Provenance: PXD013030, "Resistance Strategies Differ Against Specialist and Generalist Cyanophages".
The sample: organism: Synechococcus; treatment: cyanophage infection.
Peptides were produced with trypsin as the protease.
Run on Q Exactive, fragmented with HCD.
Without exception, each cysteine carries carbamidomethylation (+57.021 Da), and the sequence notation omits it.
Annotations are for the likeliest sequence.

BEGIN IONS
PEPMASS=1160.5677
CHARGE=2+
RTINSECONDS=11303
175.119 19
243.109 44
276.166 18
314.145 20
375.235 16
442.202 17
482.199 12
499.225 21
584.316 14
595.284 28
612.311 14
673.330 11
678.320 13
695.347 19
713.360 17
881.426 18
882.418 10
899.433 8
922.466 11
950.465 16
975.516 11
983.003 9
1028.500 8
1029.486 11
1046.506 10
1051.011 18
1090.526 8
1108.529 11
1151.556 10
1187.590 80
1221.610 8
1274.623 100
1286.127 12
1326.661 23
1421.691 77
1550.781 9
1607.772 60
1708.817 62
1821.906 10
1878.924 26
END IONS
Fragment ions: -
Match: not identified
Measured neutral mass: 2319.121 Da